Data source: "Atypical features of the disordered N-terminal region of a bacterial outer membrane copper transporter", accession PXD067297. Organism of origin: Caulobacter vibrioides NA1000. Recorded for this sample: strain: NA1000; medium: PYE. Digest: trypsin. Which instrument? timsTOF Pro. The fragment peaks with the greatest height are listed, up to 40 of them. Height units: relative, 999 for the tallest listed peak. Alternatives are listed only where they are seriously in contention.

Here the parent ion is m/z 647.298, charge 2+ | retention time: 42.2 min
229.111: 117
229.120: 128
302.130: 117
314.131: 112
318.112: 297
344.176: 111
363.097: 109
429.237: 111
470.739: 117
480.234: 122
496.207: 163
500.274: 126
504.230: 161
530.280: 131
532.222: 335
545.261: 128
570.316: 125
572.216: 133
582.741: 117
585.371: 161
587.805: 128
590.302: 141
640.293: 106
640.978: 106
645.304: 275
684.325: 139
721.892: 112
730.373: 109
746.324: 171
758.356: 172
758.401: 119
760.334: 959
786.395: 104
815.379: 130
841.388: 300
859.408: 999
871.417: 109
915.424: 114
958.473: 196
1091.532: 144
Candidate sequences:
* TAETELDVVEGM (0.99)
PTMs: none; Elemental formula: C53H88N12O23S; Matched intensity: 48%; Backbone bonds with an ion: 6 of 11; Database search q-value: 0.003; Observed mass: 1292.581 Da; Specificity: one end was not made by the enzyme; Stretches of unproven order: T1-E3, T4-E5, E10-M12
Annotation:
859.408,b8
760.334,b7
532.222,b5
841.388,b8-H2O
318.112,y3-H2O
645.304,b6
958.473,b9
504.230,a5
302.130,b3